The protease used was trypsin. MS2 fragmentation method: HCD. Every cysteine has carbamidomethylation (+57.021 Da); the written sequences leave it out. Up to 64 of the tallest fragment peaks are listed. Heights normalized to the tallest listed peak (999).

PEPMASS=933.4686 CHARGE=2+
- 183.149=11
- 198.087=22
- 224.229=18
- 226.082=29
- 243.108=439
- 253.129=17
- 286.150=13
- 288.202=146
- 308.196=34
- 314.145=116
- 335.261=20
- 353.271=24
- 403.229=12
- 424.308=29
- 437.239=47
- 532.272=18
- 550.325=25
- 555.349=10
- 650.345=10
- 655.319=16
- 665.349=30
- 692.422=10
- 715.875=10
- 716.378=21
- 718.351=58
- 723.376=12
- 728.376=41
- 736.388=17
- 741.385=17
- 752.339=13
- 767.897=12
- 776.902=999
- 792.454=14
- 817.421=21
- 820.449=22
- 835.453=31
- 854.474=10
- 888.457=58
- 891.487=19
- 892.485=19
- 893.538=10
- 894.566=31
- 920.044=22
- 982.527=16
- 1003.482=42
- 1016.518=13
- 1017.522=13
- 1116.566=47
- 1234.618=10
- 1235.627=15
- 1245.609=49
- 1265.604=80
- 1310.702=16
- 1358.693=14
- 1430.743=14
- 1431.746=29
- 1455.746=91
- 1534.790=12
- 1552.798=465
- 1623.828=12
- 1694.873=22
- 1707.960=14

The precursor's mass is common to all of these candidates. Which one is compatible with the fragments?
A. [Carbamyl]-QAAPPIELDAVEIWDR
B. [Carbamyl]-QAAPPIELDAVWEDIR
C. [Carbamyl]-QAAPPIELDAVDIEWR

B, that is, [Carbamyl]-QAAPPIELDAVWEDIR. Tally of matched b and y ions: 15 for A, 18 for B and 15 for C.

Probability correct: 0.99
Ions assigned: 226.082 (b2-NH3); 243.108 (b2); 286.150 (a3); 288.202 (y2); 308.196 (int. PPI); 314.145 (b3); 403.229 (y3); 437.239 (int. PPIE); 532.272 (y4); 550.325 (int. PPIEL); 665.349 (int. PPIELD); 718.351 (y5); 728.376 (y12^2); 767.897 (y13-H2O^2); 776.902 (y13^2); 817.421 (y6); 888.457 (y7); 1003.482 (y8); 1116.566 (y9); 1245.609 (y10); 1358.693 (y11); 1455.746 (y12); 1534.790 (y13-H2O); 1552.798 (y13); 1623.828 (y14); 1694.873 (y15)